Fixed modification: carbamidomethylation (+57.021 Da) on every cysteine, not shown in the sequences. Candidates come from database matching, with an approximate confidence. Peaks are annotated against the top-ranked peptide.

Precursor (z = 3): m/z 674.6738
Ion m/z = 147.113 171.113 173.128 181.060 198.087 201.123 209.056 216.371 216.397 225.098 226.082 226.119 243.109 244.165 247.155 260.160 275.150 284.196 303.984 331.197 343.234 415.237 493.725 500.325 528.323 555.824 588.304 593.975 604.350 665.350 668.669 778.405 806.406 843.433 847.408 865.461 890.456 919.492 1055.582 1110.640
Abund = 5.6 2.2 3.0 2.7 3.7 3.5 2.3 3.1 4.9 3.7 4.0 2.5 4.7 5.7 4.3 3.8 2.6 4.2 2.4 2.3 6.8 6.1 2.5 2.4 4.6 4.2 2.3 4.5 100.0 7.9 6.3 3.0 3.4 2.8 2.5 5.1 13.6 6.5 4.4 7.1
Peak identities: 147.113 y1 +K, 244.165 y2 +P, 331.197 y3 +S, 806.406 y7, 919.492 y8 +L, 890.456 y16++, 593.975 y16+++, 243.109 b2 +QN, 225.098 b2-H2O, 226.082 b2-NH3, 493.725 b9-H2O++, 668.669 prec-H2O+++
Best match: QNPQNIGDHVLTCTLSPK, 90%
Molecular formula: C85H140N26O29S; Calculated mass: 2021.0000 Da; Mass error: -0.2 ppm; Matched intensity: 24%; Backbone bonds with an ion: 6 of 17; Protein's organism: Bos taurus; Neutral mass: 2021.000 Da; Residues the ladder does not order: Q1-N2, P3-V10, T12-L15

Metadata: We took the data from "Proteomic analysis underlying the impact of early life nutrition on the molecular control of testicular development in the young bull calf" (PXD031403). Sampled organism(s): Bos taurus. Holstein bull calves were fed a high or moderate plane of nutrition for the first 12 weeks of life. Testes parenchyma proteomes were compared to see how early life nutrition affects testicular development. Sample conditions: material: testes parenchyma. The proteins had been digested by trypsin. The spectra come from Q Exactive, and fragmentation was by HCD.